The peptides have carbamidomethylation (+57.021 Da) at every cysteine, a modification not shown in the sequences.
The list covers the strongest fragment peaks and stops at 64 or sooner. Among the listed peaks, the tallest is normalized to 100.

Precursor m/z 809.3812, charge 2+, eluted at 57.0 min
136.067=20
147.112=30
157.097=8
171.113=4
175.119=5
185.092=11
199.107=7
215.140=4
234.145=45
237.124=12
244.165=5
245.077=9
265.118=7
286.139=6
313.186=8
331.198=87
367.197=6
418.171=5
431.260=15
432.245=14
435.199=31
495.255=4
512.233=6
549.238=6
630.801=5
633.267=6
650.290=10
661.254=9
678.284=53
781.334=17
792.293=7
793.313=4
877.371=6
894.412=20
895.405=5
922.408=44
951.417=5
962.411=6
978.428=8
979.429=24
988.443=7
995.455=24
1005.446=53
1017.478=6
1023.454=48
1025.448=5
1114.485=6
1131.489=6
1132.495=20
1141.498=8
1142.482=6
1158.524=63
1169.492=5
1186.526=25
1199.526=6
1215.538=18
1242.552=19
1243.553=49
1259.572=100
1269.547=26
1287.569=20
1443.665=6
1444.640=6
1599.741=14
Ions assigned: [(147.112, "y1+"), (234.145, "y2+"), (331.198, "y3+"), (432.245, "y4+"), (435.199, "b3+"), (549.238, "b4+"), (678.284, "b5+"), (922.408, "b7+"), (1023.454, "b8+"), (512.233, "b8++"), (1186.526, "b9+"), (1287.569, "b10+"), (313.186, "y3-H2O+"), (1444.640, "y12-NH3+"), (418.171, "b3-NH3+"), (661.254, "b5-NH3+"), (792.293, "b6-NH3+"), (1005.446, "b8-H2O+"), (1169.492, "b9-NH3+"), (1269.547, "b10-H2O+"), (650.290, "a5+"), (894.412, "a7+"), (995.455, "a8+"), (1158.524, "a9+"), (1259.572, "a10+"), (157.097, "int(PS-CO)"), (171.113, "int(TP-CO)"), (185.092, "int(PS)"), (199.107, "int(TP)"), (215.140, "int(LT)"), (237.124, "int(TY-CO)"), (265.118, "int(TY)"), (286.139, "int(TPS)")]
Top hit: RYDNEMLTYTPSK
Reliability: 99%
Modified residues: none
Formula: C70H108N18O24S
Mass error: -1.6 ppm
Explained intensity: 71%
Cleavages seen: 9 of 12
Precursor neutral mass: 1616.748 Da

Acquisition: Sample details: organism: Cuerna striata; material: spermatostyles (pooled from several males); extract: SDS-PAGE gel slice, in-gel tryptic digest; fraction: gel slice 4. Digestion of the proteins employed trypsin. Instrument = Orbitrap Fusion Lumos.